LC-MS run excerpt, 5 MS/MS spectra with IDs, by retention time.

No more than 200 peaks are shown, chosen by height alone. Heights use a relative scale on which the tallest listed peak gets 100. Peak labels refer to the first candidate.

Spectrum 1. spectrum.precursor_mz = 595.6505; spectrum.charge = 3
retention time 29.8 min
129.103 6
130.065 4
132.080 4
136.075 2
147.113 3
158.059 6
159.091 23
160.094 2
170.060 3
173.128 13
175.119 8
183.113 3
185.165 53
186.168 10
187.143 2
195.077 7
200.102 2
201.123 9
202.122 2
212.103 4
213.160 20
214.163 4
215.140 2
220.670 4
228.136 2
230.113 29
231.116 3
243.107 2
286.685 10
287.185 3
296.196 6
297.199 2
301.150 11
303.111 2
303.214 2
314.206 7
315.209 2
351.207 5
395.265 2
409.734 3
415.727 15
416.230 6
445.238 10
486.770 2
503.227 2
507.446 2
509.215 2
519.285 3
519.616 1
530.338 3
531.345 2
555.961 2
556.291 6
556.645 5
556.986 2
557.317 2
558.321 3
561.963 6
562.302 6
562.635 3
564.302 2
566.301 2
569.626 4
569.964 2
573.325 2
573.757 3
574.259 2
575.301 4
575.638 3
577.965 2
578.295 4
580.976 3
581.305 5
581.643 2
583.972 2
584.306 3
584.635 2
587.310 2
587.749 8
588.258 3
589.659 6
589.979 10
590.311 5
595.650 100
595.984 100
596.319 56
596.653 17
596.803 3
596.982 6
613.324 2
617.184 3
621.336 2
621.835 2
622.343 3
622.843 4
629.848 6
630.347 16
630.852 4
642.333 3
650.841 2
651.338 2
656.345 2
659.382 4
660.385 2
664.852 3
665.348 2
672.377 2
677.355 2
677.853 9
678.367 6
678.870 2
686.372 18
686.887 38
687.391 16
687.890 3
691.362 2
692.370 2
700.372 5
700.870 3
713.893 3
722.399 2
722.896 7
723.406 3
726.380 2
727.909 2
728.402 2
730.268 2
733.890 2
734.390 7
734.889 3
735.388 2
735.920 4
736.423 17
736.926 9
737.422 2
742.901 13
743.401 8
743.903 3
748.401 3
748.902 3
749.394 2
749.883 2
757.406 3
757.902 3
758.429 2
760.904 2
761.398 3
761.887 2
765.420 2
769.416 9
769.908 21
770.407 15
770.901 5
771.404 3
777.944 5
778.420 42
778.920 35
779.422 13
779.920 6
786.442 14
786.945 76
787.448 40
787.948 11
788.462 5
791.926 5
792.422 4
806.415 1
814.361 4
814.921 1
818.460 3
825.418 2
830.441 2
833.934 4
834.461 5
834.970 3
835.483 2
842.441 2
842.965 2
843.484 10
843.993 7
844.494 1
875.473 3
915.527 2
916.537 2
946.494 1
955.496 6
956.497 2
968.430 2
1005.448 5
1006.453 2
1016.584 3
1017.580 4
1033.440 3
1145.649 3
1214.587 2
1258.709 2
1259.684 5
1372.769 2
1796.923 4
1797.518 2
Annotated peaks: y(1) = 175.12; a(2) = 202.12; b(2)-H2O = 212.10; b(2) = 230.11; b(2) 13C = 231.12; y(4)(2+) = 286.69; y(4)(2+) 13C = 287.19; b(3) = 301.15; y(5)(2+) = 351.21; y(6)(2+) = 415.73; y(6)(2+) 13C = 416.23; y(13)(3+) = 519.29; y(13)(3+) 13C = 519.62; y(9)-NH3(2+) = 578.30; prec-NH3(3+) = 589.98; prec-NH3(3+) 13C = 590.31; prec(3+) = 595.65; prec(3+) 13C = 595.98; prec(3+) 13C2 = 596.32; prec(3+) 13C3 = 596.65; b(6) = 613.32; y(10)-NH3(2+) = 642.33; y(10)(2+) = 650.84; y(10)(2+) 13C = 651.34; y(11)-H2O(2+) = 677.36; y(11)-NH3(2+) = 677.85; y(12)-H2O(2+) = 733.89; y(12)-NH3(2+) = 734.39; y(12)-NH3(2+) 13C = 734.89; y(12)-NH3(2+) 13C2 = 735.39; y(12)(2+) = 742.90; y(12)(2+) 13C = 743.40; y(12)(2+) 13C2 = 743.90; y(13)-H2O(2+) = 769.42; y(13)-NH3(2+) = 769.91; y(13)-NH3(2+) 13C = 770.41; y(13)-NH3(2+) 13C2 = 770.90; y(13)-NH3(2+) 13C3 = 771.40; y(13)(2+) = 778.42; y(13)(2+) 13C = 778.92; y(13)(2+) 13C2 = 779.42; y(13)(2+) 13C3 = 779.92; y(6) = 830.44; y(14)-NH3(2+) = 833.93; y(14)(2+) = 842.44; b(9) = 955.50; b(9) 13C = 956.50
Likeliest peptide: TQALAQARDEEQRLR
Match confidence: 0.99
Apparently also in the isolation window: VLTVINQTQKENLRK, charge 3, m/z 595.35; its peaks: y(1) = 147.11; b(2) = 213.16; y(2) = 303.21; b(3) = 314.21; y(4) = 530.34; y(5) = 659.38; y(8) = 1016.58

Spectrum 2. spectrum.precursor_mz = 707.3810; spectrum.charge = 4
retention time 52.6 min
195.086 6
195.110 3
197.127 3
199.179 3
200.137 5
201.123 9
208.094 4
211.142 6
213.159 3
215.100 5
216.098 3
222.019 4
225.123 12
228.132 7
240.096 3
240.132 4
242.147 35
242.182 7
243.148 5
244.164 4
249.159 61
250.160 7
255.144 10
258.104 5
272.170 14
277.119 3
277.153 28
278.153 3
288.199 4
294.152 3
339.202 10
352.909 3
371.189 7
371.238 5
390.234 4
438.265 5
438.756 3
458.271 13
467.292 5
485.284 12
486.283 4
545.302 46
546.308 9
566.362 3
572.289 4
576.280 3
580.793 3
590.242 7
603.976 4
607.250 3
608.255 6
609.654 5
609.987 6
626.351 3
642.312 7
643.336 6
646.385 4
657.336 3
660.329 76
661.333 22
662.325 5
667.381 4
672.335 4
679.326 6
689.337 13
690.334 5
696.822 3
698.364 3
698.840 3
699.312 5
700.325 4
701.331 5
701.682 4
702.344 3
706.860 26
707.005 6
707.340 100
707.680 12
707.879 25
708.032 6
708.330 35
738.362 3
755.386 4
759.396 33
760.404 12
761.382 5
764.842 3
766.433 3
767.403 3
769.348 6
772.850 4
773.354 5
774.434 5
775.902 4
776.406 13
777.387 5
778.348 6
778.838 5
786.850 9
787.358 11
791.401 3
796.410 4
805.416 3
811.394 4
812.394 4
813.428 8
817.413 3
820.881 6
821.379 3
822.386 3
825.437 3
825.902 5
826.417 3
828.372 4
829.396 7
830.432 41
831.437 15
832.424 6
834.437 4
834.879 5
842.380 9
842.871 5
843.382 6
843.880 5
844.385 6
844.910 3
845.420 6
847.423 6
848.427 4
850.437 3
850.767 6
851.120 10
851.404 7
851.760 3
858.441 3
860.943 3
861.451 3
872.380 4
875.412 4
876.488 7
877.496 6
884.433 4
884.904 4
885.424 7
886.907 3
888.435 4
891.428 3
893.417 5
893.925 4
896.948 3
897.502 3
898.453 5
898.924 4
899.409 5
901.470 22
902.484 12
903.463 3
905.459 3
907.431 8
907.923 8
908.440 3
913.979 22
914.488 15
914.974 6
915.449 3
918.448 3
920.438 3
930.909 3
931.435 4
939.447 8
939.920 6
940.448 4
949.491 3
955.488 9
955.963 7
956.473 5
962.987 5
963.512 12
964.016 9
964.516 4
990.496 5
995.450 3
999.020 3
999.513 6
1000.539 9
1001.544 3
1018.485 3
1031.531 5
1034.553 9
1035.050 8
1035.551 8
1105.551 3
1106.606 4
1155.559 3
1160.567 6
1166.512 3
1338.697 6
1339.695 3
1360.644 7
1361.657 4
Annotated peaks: int. VP = 197.13; int. QV-CO = 200.14; int. PL = 211.14; int. VD = 215.10; int. QV = 228.13; int. LQ = 242.15; int. LQ 13C = 243.15; a(2) = 249.16; a(2) 13C = 250.16; y(2)-NH3 = 255.14; y(2) = 272.17; b(2) = 277.15; int. PLQ = 339.20; int. SSVP = 371.19; y(3) = 371.24; b(3) = 390.23; y(4) = 458.27; int. KPLQ = 467.29; y(5) = 545.30; y(5) 13C = 546.31; b(9)-NH3(2+) = 572.29; b(9)(2+) = 580.79; b(15)(3+) = 609.65; b(15)(3+) 13C = 609.99; y(6)-H2O = 642.31; b(5) = 646.39; y(6) = 660.33; y(6) 13C = 661.33; y(7) = 759.40; y(7) 13C = 760.40; y(16)-NH3(2+) = 825.44; y(8) = 830.43; y(8) 13C = 831.44; y(9)-NH3 = 884.43; y(9) = 901.47; b(15)-NH3(2+) = 905.46; b(15)(2+) = 913.98; b(15)(2+) 13C = 914.49; y(18)(2+) = 962.99; b(16)(2+) = 963.51; b(16)(2+) 13C = 964.02; b(16)(2+) 13C2 = 964.52; b(17)(2+) = 999.02; b(17)(2+) 13C = 999.51; y(10) = 1000.54; y(10) 13C = 1001.54; b(18)(2+) = 1034.55; b(18)(2+) 13C = 1035.05; b(18)(2+) 13C2 = 1035.55
Likeliest peptide: YILKQQQEEAEKPLQVAAVDSSVPR
Match confidence: 0.99

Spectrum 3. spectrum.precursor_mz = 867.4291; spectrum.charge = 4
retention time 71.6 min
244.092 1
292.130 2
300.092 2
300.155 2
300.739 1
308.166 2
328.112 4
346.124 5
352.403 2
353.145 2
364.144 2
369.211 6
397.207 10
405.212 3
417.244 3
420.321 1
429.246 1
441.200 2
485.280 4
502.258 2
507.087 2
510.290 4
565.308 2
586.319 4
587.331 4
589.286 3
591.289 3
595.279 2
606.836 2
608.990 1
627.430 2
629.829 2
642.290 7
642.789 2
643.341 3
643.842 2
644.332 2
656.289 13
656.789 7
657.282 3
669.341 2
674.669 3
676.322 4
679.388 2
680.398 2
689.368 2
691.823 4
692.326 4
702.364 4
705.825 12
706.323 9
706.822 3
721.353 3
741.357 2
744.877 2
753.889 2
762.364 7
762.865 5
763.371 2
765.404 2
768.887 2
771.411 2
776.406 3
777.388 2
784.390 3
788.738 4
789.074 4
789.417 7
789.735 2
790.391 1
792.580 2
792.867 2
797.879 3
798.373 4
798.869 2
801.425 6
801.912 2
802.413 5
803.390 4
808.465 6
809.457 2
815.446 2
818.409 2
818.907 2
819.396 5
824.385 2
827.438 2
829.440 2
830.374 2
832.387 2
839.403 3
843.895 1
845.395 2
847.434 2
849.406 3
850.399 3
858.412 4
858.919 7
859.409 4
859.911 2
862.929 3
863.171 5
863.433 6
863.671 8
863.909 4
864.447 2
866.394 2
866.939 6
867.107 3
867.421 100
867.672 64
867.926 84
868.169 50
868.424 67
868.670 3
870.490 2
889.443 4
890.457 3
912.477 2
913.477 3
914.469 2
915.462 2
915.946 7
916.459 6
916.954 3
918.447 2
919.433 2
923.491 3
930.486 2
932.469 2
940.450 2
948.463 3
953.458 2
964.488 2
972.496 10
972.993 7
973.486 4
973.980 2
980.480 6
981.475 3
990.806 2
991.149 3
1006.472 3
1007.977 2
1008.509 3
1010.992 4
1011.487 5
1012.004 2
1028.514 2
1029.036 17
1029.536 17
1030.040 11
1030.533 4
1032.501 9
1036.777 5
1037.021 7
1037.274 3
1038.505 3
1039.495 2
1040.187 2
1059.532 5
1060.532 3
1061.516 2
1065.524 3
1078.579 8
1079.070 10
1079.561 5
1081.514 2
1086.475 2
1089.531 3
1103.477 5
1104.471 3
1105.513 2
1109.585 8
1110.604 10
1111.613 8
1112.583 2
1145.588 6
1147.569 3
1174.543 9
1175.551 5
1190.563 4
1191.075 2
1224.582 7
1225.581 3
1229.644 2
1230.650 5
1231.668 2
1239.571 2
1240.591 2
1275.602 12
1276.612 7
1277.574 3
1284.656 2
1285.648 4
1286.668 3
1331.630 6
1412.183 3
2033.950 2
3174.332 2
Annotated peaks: y(10)(2+) = 565.31; y(11)(2+) = 629.83; b(11)(2+) = 656.29; b(11)(2+) 13C = 656.79; b(12)(2+) = 705.83; b(12)(2+) 13C = 706.32; b(12)(2+) 13C2 = 706.82; y(13)(2+) = 744.88; b(13)(2+) = 762.36; b(13)(2+) 13C = 762.87; b(13)(2+) 13C2 = 763.37; y(21)(3+) = 788.74; y(21)(3+) 13C = 789.07; y(14)(2+) = 801.43; b(14)(2+) = 818.91; y(15)(2+) = 858.92; prec-H2O(4+) = 862.93; prec-NH3(4+) = 863.17; y(8) = 870.49; y(16)(2+) = 915.95; y(17)(2+) = 972.50; y(17)(2+) 13C = 972.99; y(18)(2+) = 1029.04; y(18)(2+) 13C = 1029.54; y(18)(2+) 13C2 = 1030.04; y(18)(2+) 13C3 = 1030.53; y(19)(2+) = 1078.58; b(9) = 1103.48; b(9) 13C = 1104.47; y(10)-NH3 = 1112.58
Likeliest peptide: KGEREEMQDAHVILNDITEECRPPSSLITR
Match confidence: 0.90

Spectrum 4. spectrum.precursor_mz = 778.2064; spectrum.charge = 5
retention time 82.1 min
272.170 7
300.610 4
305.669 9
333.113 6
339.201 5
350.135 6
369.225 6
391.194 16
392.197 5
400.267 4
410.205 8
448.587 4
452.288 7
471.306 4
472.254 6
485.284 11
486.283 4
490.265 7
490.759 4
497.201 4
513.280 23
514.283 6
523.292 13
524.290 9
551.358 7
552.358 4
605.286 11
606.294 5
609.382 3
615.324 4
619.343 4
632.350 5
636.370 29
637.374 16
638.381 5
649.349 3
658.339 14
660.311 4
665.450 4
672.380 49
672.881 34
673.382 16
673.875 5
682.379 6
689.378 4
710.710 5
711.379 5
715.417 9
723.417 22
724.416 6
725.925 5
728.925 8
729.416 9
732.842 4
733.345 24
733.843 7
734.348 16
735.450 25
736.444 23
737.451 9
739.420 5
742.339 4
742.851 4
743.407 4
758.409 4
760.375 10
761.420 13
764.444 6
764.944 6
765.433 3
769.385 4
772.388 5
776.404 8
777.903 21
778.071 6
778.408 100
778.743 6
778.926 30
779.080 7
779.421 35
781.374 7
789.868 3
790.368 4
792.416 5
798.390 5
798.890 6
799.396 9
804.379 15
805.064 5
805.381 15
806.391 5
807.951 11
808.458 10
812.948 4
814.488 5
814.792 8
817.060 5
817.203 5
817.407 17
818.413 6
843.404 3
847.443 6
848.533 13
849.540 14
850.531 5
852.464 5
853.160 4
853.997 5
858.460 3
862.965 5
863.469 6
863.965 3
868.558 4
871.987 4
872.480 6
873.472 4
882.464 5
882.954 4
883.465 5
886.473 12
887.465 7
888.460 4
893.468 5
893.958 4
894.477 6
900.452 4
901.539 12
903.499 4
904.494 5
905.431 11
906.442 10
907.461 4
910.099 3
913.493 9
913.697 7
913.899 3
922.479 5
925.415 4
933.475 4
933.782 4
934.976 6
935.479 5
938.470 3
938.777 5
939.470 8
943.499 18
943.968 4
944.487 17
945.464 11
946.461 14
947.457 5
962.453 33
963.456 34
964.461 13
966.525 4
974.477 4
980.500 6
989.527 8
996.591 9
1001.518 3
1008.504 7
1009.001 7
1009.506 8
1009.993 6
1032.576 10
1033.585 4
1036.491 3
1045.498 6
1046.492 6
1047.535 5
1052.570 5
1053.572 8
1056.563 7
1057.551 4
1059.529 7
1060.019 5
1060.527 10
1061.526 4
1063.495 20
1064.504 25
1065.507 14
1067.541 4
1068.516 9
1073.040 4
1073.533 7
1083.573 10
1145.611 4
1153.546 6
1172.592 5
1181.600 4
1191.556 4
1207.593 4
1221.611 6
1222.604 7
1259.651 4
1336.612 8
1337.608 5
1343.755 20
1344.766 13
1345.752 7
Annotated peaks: y(2) = 272.17; b(5)(2+) = 305.67; int. QPL = 339.20; y(3) = 400.27; y(12)(3+) = 448.59; y(4) = 471.31; b(8)(2+) = 472.25; a(4) = 485.28; a(4) 13C = 486.28; b(4) = 513.28; b(4) 13C = 514.28; b(12)(2+) = 658.34; y(12)(2+) = 672.38; y(12)(2+) 13C = 672.88; y(12)(2+) 13C2 = 673.38; y(6) = 715.42; b(6) = 723.42; b(6) 13C = 724.42; y(13)(2+) = 728.93; y(14)(2+) = 764.44; y(14)(2+) 13C = 764.94; y(15)(2+) = 807.95; y(15)(2+) 13C = 808.46; y(7) = 814.49; y(16)-H2O(2+) = 862.97; y(16)-NH3(2+) = 863.47; y(16)-NH3(2+) 13C = 863.97; y(16)(2+) = 871.99; b(7) = 886.47; b(17)(2+) = 893.47; y(8) = 901.54; b(18)-H2O(2+) = 934.98; b(18)-H2O(2+) 13C = 935.48; b(8) = 943.50; b(18)(2+) = 943.97; y(27)(3+) = 944.49; b(19)(2+) = 1008.50; b(19)(2+) 13C = 1009.00; b(19)(2+) 13C2 = 1009.51; y(9) = 1032.58; y(9) 13C = 1033.59; b(9) = 1056.56; b(20)-NH3(2+) = 1064.50; b(20)(2+) = 1073.04; b(20)(2+) 13C = 1073.53; b(23)-NH3(2+) = 1207.59; y(12) = 1343.76; y(12) 13C = 1344.77
Likeliest peptide: RVEQPLYGLDGSAAKEATEEQSALPTLMSVMLAKPR
Match confidence: 0.99
Apparently also in the isolation window: PSPQLLVLFGSQTGTAQDVSER, charge 3, m/z 777.40; its peaks: y(3) = 391.19; b(4) = 410.21; y(4) = 490.27; b(5) = 523.29; y(5) = 605.29; b(6) = 636.37; y(6) = 733.35; y(8) = 905.43; y(9) = 962.45; y(10) = 1063.50; y(11) = 1191.56

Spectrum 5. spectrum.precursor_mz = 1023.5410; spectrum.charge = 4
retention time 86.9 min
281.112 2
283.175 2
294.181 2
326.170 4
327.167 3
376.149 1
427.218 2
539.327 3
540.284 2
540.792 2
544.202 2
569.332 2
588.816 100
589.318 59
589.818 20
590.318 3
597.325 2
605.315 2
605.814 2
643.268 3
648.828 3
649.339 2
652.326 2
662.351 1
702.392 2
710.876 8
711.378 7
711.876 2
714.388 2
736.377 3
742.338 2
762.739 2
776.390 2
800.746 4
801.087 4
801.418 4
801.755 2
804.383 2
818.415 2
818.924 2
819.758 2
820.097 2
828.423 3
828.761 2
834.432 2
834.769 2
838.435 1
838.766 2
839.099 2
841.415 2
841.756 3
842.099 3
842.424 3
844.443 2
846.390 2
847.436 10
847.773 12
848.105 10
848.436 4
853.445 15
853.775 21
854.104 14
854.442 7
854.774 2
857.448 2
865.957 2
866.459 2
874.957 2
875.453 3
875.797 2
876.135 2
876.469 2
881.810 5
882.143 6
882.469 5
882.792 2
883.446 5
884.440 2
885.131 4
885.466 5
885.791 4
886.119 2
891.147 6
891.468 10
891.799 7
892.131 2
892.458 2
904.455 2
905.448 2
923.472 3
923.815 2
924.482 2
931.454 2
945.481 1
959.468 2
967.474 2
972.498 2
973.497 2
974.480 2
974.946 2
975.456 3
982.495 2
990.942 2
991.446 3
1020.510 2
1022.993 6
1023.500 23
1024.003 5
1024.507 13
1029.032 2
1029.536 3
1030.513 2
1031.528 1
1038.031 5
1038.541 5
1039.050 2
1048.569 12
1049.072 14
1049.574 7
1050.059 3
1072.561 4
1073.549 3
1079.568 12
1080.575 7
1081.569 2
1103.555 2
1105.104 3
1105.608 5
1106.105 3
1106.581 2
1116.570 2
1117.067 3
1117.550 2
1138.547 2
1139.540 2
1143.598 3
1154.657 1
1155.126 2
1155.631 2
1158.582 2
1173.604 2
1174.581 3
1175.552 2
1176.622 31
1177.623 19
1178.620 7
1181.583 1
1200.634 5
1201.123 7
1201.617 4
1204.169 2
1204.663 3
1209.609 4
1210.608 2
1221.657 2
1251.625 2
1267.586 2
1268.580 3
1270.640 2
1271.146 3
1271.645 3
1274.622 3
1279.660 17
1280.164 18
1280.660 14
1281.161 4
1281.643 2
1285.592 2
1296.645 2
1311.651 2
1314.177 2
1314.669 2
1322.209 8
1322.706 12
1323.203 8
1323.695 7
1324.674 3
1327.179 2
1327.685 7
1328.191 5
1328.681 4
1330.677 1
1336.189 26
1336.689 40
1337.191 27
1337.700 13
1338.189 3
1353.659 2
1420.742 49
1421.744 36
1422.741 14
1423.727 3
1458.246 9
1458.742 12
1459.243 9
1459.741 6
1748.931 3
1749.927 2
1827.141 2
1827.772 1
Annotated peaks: int. PGK = 283.18; int. PPV = 294.18; int. PLD = 326.17; int. TPLD = 427.22; y(11)(2+) = 540.28; y(12)(2+) = 588.82; y(12)(2+) 13C = 589.32; y(12)(2+) 13C2 = 589.82; y(12)(2+) 13C3 = 590.32; b(11)(2+) = 605.32; b(11)(2+) 13C = 605.81; b(12)(2+) = 648.83; y(7) = 649.34; int. PQTPLD = 652.33; y(13)(2+) = 662.35; y(14)(2+) = 710.88; y(14)(2+) 13C = 711.38; y(14)(2+) 13C2 = 711.88; y(8) = 736.38; b(23)(3+) = 800.75; b(23)(3+) 13C = 801.09; b(23)(3+) 13C2 = 801.42; b(23)(3+) 13C3 = 801.76; b(16)(2+) = 818.42; b(16)(2+) 13C = 818.92; b(24)(3+) = 834.43; b(24)(3+) 13C = 834.77; b(8) = 846.39; b(25)(3+) = 853.45; b(25)(3+) 13C = 853.78; b(25)(3+) 13C2 = 854.10; b(25)(3+) 13C3 = 854.44; b(17)-H2O(2+) = 865.96; b(17)-H2O(2+) 13C = 866.46; b(17)(2+) = 874.96; b(17)(2+) 13C = 875.45; y(9) = 883.45; b(26)(3+) = 891.15; b(27)(3+) = 923.47; b(9) = 959.47; b(28)(3+) = 972.50; y(10) = 982.50; b(20)-H2O(2+) = 1029.03; b(20)-NH3(2+) = 1029.54; b(20)(2+) = 1038.03; b(20)(2+) 13C = 1038.54; b(20)(2+) 13C2 = 1039.05; b(10) = 1072.56; y(11) = 1079.57; y(11) 13C = 1080.58; y(11) 13C2 = 1081.57; y(12) = 1176.62; y(12) 13C = 1177.62; y(12) 13C2 = 1178.62; b(23)(2+) = 1200.63; b(11) = 1209.61; b(11) 13C = 1210.61; b(25)-H2O(2+) = 1270.64; b(25)-NH3(2+) = 1271.15; b(25)-NH3(2+) 13C = 1271.65; b(25)(2+) = 1279.66; b(25)(2+) 13C = 1280.16; b(25)(2+) 13C2 = 1280.66; b(25)(2+) 13C3 = 1281.16; b(12) = 1296.65; b(26)-H2O(2+) = 1327.18; b(26)-NH3(2+) = 1327.69; b(26)-NH3(2+) 13C = 1328.19; y(39)(3+) = 1330.68; b(26)(2+) = 1336.19; b(26)(2+) 13C = 1336.69; b(26)(2+) 13C2 = 1337.19; b(26)(2+) 13C3 = 1337.70; b(13) = 1353.66; y(14) = 1420.74; y(14) 13C = 1421.74; y(14) 13C2 = 1422.74; b(28)(2+) = 1458.25; b(28)(2+) 13C = 1458.74; b(28)(2+) 13C2 = 1459.24; b(28)(2+) 13C3 = 1459.74; b(17) = 1748.93; b(17) 13C = 1749.93
Likeliest peptide: TEGSSLRDLLHSGPGKLPQTPLDTGIPFPPVFSTSSAGVK
Match confidence: 0.90

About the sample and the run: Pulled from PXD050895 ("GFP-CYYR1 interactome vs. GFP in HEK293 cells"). Sampled organism(s): Homo sapiens. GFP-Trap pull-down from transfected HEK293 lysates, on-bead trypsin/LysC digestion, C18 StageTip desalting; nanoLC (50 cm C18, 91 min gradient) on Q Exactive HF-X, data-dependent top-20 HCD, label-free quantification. Experimental condition: strain: HEK293; material: cell lysate; extract: GFP-Trap affinity pull-down. The enzyme used for digestion was trypsin. Mass spectrometer Q Exactive HF-X, fragmentation HCD.